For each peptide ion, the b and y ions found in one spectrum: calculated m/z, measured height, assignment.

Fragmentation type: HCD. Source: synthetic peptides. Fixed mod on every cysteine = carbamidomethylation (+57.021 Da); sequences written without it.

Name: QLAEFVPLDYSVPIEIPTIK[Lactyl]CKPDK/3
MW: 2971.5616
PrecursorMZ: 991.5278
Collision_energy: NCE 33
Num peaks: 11
147.113 37 y1
242.150 29 b2
262.140 16 y2
313.187 26 b3
359.193 22 y3
442.230 22 b4
487.287 14 y4
589.298 25 b5
688.366 21 b6
1061.566 41 y8
1459.747 100 b13

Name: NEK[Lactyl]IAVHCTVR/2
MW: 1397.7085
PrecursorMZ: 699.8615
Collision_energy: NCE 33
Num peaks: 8
175.119 17 y1
244.093 14 b2
274.187 4 y2
375.235 6 y3
444.209 100 b3
557.293 10 b4
628.330 8 b5
864.457 2 b7

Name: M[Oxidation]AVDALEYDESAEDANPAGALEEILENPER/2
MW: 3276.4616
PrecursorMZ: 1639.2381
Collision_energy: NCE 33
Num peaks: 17
175.119 48 y1
219.080 33 b2
318.148 23 b3
401.214 73 y3
504.212 29 b5
515.257 62 y4
617.296 21 b6
644.300 36 y5
757.384 51 y6
870.468 33 y7
999.511 32 y8
1128.553 24 y9
1241.637 44 y10
1369.696 61 y12
1537.786 100 y14
1651.829 24 y15
1722.866 27 y16

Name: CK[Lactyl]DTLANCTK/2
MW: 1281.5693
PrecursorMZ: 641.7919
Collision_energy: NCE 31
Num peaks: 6
147.113 88 y1
518.215 5 b8^2+
690.313 100 b5
807.403 1 y7
922.430 2 y8
1035.423 2 b8

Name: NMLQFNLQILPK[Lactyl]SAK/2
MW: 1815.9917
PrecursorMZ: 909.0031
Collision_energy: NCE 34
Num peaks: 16
147.113 16 y1
218.150 5 y2
246.091 31 b2
305.182 14 y3
359.175 29 b3
505.298 5 y4
602.351 100 y5
634.302 5 b5
715.435 28 y6
748.345 4 b6
828.519 11 y7
956.578 11 y8
1069.662 7 y9
1183.704 12 y10
1330.773 12 y11
1458.832 8 y12

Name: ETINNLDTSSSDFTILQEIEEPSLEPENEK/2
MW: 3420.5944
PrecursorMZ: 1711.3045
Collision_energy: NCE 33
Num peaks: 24
147.113 2 y1
231.098 2 b2
276.155 2 y2
344.182 2 b3
390.198 11 y3
458.225 1 b4
519.241 5 y4
572.267 4 b5
616.294 100 y5
685.352 3 b6
745.336 13 y6
800.378 2 b7
858.420 4 y7
945.452 4 y8
1042.505 60 y9
1171.548 7 y10
1277.549 1 b12
1300.590 6 y11
1413.674 5 y12
1542.717 4 y13
1670.776 1 y14
1783.860 2 y15
1879.892 2 b17
1896.944 1 y16

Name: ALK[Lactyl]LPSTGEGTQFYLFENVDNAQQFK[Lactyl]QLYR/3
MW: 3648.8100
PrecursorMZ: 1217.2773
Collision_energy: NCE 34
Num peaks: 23
175.119 27 y1
185.128 6 b2
338.182 27 y2
385.245 100 b3
451.266 17 y3
498.329 13 b4
579.325 27 y4
779.441 22 y5
926.509 25 y6
1054.568 31 y7
1182.627 23 y8
1253.664 16 y9
1255.653 5 b12
1362.661 2 b24^2+
1367.707 17 y10
1402.721 3 b13
1482.734 32 y11
1484.709 9 y24^2+
1565.785 3 b14
1581.802 5 y12
1695.845 12 y13
1824.887 4 y14
1971.956 4 y15

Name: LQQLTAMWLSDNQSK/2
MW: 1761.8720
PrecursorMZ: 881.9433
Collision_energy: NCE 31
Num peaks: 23
147.113 45 y1
234.145 41 y2
242.150 100 b2
362.203 7 y3
370.208 85 b3
396.198 20 y7^2+
476.246 53 y4
483.293 43 b4
489.238 6 y8^2+
554.758 8 y9^2+
584.340 37 b5
591.273 9 y5
678.305 62 y6
761.372 17 y13^2+
786.418 3 b7
791.389 37 y7
825.401 2 y14^2+
977.469 47 y8
1108.509 43 y9
1179.546 66 y10
1280.594 75 y11
1393.678 33 y12
1521.737 15 y13

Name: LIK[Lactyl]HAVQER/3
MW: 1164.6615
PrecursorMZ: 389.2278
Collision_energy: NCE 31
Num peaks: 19
175.119 43 y1
216.614 1 y3^2+
227.175 6 b2
266.148 7 y4^2+
282.679 8 b4^2+
304.162 10 y2
318.197 3 b5^2+
370.196 55 y6^2+
427.292 3 b3
432.220 44 y3
470.254 100 y7^2+
526.796 64 y8^2+
531.289 26 y4
564.350 5 b4
602.326 43 y5
635.388 2 b5
734.456 2 b6
739.385 31 y6
939.501 1 y7

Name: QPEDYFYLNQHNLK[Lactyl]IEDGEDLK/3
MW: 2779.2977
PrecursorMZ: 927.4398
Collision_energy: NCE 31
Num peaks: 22
147.113 100 y1
226.119 28 b2
260.197 64 y2
355.161 8 b3
375.224 22 y3
504.266 41 y4
561.288 77 y5
676.315 35 y6
805.357 74 y7
862.926 30 y14^2+
918.441 59 y8
988.481 13 b15^2+
1001.000 88 y16^2+
1056.467 5 b8
1074.534 89 y17^2+
1118.558 62 y9
1170.510 6 b9
1203.548 18 b19^2+
1231.642 6 y10
1261.061 12 b20^2+
1345.685 26 y11
1482.743 22 y12